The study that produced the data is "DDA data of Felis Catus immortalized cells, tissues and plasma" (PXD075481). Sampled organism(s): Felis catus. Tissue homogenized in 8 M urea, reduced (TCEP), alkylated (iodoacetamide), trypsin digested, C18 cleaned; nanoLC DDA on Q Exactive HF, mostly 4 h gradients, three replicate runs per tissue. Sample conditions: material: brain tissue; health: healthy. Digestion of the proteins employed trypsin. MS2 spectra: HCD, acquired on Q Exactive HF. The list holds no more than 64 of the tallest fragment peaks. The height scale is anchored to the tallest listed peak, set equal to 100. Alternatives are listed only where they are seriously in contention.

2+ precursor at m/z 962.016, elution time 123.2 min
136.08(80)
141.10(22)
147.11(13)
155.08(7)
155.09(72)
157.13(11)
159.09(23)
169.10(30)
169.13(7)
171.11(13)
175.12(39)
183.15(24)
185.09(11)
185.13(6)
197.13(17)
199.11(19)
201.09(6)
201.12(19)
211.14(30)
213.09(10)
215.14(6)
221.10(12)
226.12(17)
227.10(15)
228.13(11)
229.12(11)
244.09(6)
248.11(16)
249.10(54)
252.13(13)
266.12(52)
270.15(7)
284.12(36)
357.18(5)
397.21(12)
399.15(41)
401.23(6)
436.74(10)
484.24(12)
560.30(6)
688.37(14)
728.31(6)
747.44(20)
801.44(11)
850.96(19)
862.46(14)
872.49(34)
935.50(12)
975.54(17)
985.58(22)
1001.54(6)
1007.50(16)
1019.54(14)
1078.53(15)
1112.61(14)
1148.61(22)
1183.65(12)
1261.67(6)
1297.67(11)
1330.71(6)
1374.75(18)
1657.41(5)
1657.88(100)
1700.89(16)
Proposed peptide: HQPADLLEFALQHFTR [99%]
Chemical formula: C88H131N25O24
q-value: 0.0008
Protein match: Cyclic nucleotide-binding domain-containing protein (PRKAR2B, A0ABI7XAI9)
Protein positions: 222-237
Taxon: Felis catus
Observed mass: 1922.017 Da
Order not fixed by the main ion series: H1-Q2, P3-D5, L7-E8, L11-Q12, H13-T15
Annotated peaks: 175.12 = y1, 248.11 = b2-H2O, 249.10 = b2-NH3, 266.12 = b2, 284.12 = int PAD, 397.21 = int PADL, 560.30 = y4, 801.44 = y6, 872.49 = y7, 1001.54 = y8-H2O, 1019.54 = y8, 1261.67 = y10, 1374.75 = y11, 1657.88 = y14